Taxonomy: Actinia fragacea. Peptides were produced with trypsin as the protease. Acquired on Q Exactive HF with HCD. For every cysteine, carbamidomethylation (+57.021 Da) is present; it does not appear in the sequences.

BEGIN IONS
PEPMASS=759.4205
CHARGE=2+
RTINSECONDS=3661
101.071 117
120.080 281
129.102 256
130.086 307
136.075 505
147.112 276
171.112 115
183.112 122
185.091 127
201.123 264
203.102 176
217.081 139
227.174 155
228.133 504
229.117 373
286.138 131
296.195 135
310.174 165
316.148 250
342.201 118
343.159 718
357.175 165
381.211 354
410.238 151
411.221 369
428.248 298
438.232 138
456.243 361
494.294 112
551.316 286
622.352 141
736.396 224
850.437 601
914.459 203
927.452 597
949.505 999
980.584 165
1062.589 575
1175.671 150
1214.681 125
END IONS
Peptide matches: {"GGLDLLVNNAGIAYK": 0.99}
Modified residues: none
Elemental formula: C68H112N18O21
Monoisotopic mass: 1516.8249 Da
Precursor mass error: +1.0 ppm
Bond coverage: 12 of 14
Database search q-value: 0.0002
Residues the ladder does not order: G1-L3
Ions assigned:
147.112 y1
310.174 y2
381.211 y3
494.294 y4
551.316 y5
622.352 y6
736.396 y7
850.437 y8
949.505 y9
1062.589 y10
1175.671 y11
228.133 b3
343.159 b4
456.243 b5
129.102 y1-H2O
130.086 y1-NH3
438.232 b5-H2O
428.248 a5
171.112 int. GL
201.123 int. LD-CO
227.174 int. LL
229.117 int. LD
286.138 int. GLD
342.201 int. LDL
136.075 imm(Y)